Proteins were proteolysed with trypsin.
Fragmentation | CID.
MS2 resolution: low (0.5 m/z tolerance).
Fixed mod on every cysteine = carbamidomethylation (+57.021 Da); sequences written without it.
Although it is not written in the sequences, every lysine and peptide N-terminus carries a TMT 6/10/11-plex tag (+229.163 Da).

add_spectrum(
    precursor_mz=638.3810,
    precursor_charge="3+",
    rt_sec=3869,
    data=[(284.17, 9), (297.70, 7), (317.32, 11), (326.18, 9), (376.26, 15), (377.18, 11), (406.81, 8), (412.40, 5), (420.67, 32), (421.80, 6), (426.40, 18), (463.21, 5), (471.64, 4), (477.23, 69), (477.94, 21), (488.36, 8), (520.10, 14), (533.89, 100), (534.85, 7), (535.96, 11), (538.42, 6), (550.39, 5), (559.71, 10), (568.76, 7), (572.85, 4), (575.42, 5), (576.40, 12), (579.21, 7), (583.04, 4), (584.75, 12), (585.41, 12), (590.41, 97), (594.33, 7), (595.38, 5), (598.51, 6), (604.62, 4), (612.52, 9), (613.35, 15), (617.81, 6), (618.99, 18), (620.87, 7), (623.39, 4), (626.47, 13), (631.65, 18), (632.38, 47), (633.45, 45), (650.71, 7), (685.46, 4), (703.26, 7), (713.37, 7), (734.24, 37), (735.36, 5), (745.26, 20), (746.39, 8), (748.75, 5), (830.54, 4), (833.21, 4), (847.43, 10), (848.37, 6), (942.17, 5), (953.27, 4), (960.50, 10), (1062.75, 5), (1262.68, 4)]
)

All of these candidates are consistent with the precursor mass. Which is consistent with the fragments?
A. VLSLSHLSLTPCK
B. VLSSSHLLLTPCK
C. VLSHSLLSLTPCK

Result: B, VLSSSHLLLTPCK.

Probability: 99%
Fragment annotation: 533.89 [b8++]; 590.41 [b9++]; 477.23 [b7++]; 632.38 [precursor-H2O+++]; 734.24 [y4]; 420.67 [b6++]; 376.26 [y1]; 317.32 [y3++]; 535.96 [y2]; 960.50 [y6]; 847.43 [y5]; 703.26 [b5]; 848.37 [y5 iso1]; 735.36 [y4 iso1]; 1262.68 [b10-H2O]